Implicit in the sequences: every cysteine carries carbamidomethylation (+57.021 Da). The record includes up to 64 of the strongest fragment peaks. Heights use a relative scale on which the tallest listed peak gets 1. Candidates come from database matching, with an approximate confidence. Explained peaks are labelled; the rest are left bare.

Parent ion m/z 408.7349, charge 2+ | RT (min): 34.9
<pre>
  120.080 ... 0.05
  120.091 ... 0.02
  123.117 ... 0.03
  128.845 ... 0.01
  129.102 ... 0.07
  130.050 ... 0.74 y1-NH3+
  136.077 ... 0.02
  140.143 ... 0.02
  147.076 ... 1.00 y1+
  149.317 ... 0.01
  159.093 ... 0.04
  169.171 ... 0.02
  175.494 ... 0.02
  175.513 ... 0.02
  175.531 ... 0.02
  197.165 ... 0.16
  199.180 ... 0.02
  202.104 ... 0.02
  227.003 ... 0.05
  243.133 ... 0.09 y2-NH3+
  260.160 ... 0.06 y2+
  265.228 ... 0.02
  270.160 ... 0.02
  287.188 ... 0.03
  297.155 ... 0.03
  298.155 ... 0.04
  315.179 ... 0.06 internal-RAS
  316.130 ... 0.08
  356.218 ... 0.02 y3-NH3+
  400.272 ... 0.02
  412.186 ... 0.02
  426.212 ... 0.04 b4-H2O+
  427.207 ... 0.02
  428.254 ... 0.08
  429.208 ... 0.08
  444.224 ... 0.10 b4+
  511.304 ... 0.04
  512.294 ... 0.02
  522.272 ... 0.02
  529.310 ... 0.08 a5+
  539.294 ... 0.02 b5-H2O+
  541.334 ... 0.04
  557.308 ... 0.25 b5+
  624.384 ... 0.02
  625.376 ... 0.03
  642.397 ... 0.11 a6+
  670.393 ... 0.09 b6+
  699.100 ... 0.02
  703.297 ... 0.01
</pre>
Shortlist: {"ERASLIQ": "35%", "ERASLLQ": "35%"}
Observed mass: 815.455 Da

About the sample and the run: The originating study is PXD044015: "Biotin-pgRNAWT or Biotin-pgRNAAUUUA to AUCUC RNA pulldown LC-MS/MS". The sample analysed here came from Homo sapiens. Cleavage enzyme: trypsin. Run on Orbitrap Exploris 480, fragmented with HCD.